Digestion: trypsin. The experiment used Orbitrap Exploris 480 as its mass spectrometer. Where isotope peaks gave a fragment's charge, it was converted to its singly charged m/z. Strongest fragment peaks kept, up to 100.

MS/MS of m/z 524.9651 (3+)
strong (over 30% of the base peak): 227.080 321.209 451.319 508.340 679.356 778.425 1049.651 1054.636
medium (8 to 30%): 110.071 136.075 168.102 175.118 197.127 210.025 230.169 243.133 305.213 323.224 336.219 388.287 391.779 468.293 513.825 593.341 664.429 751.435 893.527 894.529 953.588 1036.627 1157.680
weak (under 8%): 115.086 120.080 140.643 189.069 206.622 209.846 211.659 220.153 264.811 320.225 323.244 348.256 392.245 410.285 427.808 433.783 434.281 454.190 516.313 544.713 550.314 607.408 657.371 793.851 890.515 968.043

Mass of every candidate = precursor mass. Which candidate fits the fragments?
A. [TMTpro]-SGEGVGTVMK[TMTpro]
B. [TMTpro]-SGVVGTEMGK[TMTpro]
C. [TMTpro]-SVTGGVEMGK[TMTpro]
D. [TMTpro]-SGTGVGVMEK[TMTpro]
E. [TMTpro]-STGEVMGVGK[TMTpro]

Answer: E
Matched b and y ion counts: 2 for A, 3 for B, 3 for C, 3 for D and 8 for E.

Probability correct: 0.90
Peak labels: 451.319 y1 +K[TMTpro], 508.340 y2 +G, 607.408 y3 +V, 664.429 y4 +G, 392.245 b1 +[TMTpro]-S, 550.314 b3 +TG, 679.356 b4 +E, 778.425 b5 +V, 305.213 whole tag